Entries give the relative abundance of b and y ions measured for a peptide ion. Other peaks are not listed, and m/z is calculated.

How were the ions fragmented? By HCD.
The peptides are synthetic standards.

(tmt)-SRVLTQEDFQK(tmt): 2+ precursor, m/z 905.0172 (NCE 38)
376.276	71	y(1)
473.303	21	b(2)
504.334	21	y(2)
579.819	19	b(8)(2+)
651.403	88	y(3)
766.430	18	y(4)
1023.531	9	y(6)
1043.605	14	b(7)
1124.578	11	y(7)
1158.632	100	b(8)
1336.731	13	y(9)
1433.759	12	b(10)

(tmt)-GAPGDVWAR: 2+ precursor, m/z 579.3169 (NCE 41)
175.119	48	y(1)
246.156	6	y(2)
287.192	22	b(1)
358.229	32	b(2)
400.706	1	y(7)(2+)
432.235	6	y(3)
512.303	5	b(4)
531.304	60	y(4)
627.330	100	b(5)
646.331	2	y(5)
703.352	3	y(6)
726.398	29	b(6)
800.405	15	y(7)
871.442	4	y(8)
912.478	4	b(7)

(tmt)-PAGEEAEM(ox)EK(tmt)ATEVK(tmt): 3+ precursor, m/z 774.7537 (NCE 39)
376.276	100	y(1)
398.260	43	b(2)
455.282	21	b(3)
475.344	64	y(2)
567.368	57	y(6)(2+)
584.324	36	b(4)
604.387	29	y(3)
631.890	29	y(7)(2+)
705.434	57	y(4)
713.367	50	b(5)
776.472	50	y(5)
784.404	29	b(6)
913.446	43	b(7)
924.458	7	b(13)(2+)

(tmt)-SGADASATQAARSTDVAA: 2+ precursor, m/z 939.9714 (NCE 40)
161.092	5	y(2)
317.202	30	b(1)
374.224	22	b(2)
375.187	2	y(4)
445.261	18	b(3)
545.778	3	y(11)(2+)
560.288	100	b(4)
631.325	24	b(5)
658.841	8	b(12)(2+)
702.357	5	b(13)(2+)
718.357	26	b(6)
719.368	9	y(7)
752.881	3	b(14)(2+)
789.394	28	b(7)
790.405	11	y(8)
810.395	50	b(15)(2+)
859.929	3	b(16)(2+)
861.442	5	y(9)
890.442	13	b(8)
895.448	3	b(17)(2+)
989.501	6	y(10)
1018.500	11	b(9)
1089.537	7	b(10)
1090.549	8	y(11)
1160.574	4	b(11)
1161.586	5	y(12)
1248.618	9	y(13)
1319.655	28	y(14)
1434.682	4	y(15)
1562.740	4	y(17)

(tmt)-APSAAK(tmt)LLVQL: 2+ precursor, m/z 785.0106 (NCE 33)
132.102	1	y(1)
260.160	6	y(2)
301.207	73	b(1)
359.229	3	y(3)
398.260	2	b(2)
485.292	4	b(3)
492.816	11	b(6)(2+)
549.358	30	b(7)(2+)
556.329	5	b(4)
585.397	1	y(5)
605.900	82	b(8)(2+)
627.366	5	b(5)
634.911	20	y(10)(2+)
655.434	100	b(9)(2+)
719.463	80	b(10)(2+)
942.655	4	y(6)
1013.692	4	y(7)
1084.729	3	y(8)
1097.708	4	b(7)
1171.761	3	y(9)
1210.792	4	b(8)
1268.814	42	y(10)
1309.861	4	b(9)

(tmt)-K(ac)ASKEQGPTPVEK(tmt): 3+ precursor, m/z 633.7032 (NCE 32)
302.697	1	y(3)(2+)
343.724	5	b(4)(2+)
351.223	63	y(4)(2+)
376.276	38	y(1)
401.747	2	y(5)(2+)
408.245	5	b(5)(2+)
450.274	6	y(6)(2+)
472.274	8	b(6)(2+)
478.784	4	y(7)(2+)
500.785	12	b(7)(2+)
505.318	51	y(2)
549.311	3	b(8)(2+)
599.835	14	b(9)(2+)
604.387	18	y(3)
607.335	3	y(9)(2+)
686.440	6	b(4)
701.440	100	y(4)
802.487	7	y(5)
815.482	10	b(5)
899.540	11	y(6)
943.541	15	b(6)
956.561	15	y(7)
1000.562	14	b(7)
1198.663	5	b(9)

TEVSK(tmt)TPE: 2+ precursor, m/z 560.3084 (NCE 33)
231.098	79	b(2)
245.113	100	y(2)
330.166	11	b(3)
346.161	19	y(3)
438.255	5	b(6)(2+)
445.263	6	y(6)(2+)
703.419	10	y(4)
774.456	14	b(5)
790.451	47	y(5)
875.504	36	b(6)
889.519	31	y(6)

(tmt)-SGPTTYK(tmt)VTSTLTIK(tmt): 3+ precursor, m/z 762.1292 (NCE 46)
317.202	45	b(1)
374.224	35	b(2)
376.276	100	y(1)
489.360	31	y(2)
572.324	23	b(4)
590.407	24	y(3)
597.350	32	b(7)(2+)
646.884	8	b(8)(2+)
673.372	27	b(5)
697.408	7	b(9)(2+)
703.492	13	y(4)
740.924	12	b(10)(2+)
791.448	9	b(11)(2+)
804.539	4	y(5)
836.435	22	b(6)
891.571	10	y(6)
992.619	10	y(7)
1091.687	6	y(8)

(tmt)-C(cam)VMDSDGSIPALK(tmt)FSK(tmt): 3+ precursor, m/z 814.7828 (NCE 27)
376.276	13	y(1)
390.201	14	b(1)
463.308	11	y(2)
484.321	8	y(4)(2+)
489.269	12	b(2)
540.863	9	y(5)(2+)
610.376	15	y(3)
620.310	7	b(3)
624.908	100	y(7)(2+)
681.450	7	y(8)(2+)
724.966	2	y(9)(2+)
735.337	28	b(4)
753.476	59	y(10)(2+)
810.990	4	y(11)(2+)
822.369	4	b(5)
854.506	38	y(12)(2+)
912.019	4	y(13)(2+)
916.986	10	b(13)(2+)
937.396	18	b(6)
967.634	4	y(4)
977.540	9	y(14)(2+)
990.520	4	b(14)(2+)
1027.074	5	y(15)(2+)
1034.036	3	b(15)(2+)
1081.449	8	b(8)
1151.755	2	y(6)
1194.533	11	b(9)
1248.808	10	y(7)

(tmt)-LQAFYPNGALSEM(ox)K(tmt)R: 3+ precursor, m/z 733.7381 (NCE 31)
175.119	37	y(1)
266.692	9	y(2)(2+)
340.210	14	y(3)(2+)
343.254	76	b(1)
404.731	3	y(4)(2+)
448.247	3	y(5)(2+)
471.313	39	b(2)
540.308	5	y(7)(2+)
542.350	32	b(3)
568.818	5	y(8)(2+)
674.366	42	y(10)(2+)
689.418	73	b(4)
755.898	16	y(11)(2+)
808.455	4	y(4)
829.432	16	y(12)(2+)
852.482	100	b(5)
864.951	28	y(13)(2+)
895.487	10	y(5)
928.980	35	y(14)(2+)
1008.571	6	y(6)
1013.048	21	b(14)(2+)
1063.577	8	b(7)
1120.599	7	b(8)
1191.636	14	b(9)
1347.725	17	y(10)
1510.789	4	y(11)
1520.795	9	b(12)

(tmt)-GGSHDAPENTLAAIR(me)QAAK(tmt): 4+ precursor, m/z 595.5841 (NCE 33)
284.656	13	b(4)(2+)
342.169	100	b(5)(2+)
376.276	2	y(1)
377.688	70	b(6)(2+)
408.766	1	y(5)(2+)
426.214	6	b(7)(2+)
431.245	4	b(3)
447.313	2	y(2)
465.308	2	y(6)(2+)
490.735	8	b(8)(2+)
500.827	7	y(7)(2+)
518.350	1	y(3)
536.345	25	y(8)(2+)
542.656	39	y(13)(3+)
547.757	5	b(9)(2+)
566.335	5	y(14)(3+)
568.304	4	b(4)
592.887	20	y(9)(2+)
598.281	5	b(10)(2+)
643.411	13	y(10)(2+)
646.409	1	y(4)
683.331	14	b(5)
690.341	1	b(12)(2+)
700.433	24	y(11)(2+)
754.368	18	b(6)
764.954	13	y(12)(2+)
813.480	47	y(13)(2+)
848.999	7	y(14)(2+)
906.512	3	y(15)(2+)